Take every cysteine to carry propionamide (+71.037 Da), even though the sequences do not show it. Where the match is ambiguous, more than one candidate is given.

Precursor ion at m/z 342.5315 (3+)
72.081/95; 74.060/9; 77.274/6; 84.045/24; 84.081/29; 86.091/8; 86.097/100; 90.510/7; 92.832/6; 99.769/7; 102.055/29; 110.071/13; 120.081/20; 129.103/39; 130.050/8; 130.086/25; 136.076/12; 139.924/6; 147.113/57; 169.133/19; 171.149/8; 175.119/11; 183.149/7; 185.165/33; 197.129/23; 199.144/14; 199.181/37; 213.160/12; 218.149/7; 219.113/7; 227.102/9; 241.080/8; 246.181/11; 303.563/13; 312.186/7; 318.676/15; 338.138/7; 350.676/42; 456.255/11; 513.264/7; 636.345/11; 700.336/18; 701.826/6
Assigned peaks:
immonium L/I	86.10
immonium V	72.08
y1	147.11
y6^2+	350.68
y1-18	129.10
a2	185.17
immonium K-17	84.08
y1-17	130.09
y6	700.34
y6-64^2+	318.68
immonium H	110.07
b2	213.16
y6-64	636.35
y4	456.26
y1^2+	74.06
y2	218.15
Putative peptide: VLIPM[Oxidation]HTAK 95%
Mods: oxidation on M5 | Formula: C46H80N12O12S | Mass error: -1.2 ppm | Share of listed intensity explained: 61% | Bond coverage: 5 of 8 | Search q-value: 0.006 | Source protein: Protein phosphatase 2 regulatory subunit B'alpha (PPP2R5A, A0AAA9T423) | Protein's organism: Bos taurus | Measured neutral mass: 1024.573 Da

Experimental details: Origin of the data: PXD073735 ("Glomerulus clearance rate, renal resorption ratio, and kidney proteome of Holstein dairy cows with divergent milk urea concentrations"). The specimen is from Bos taurus. The sample: strain: German Holstein; material: kidney cortex and medulla; medium: total mixed ration, 15% crude protein. The protease here was trypsin. The spectra were recorded on Q Exactive HF.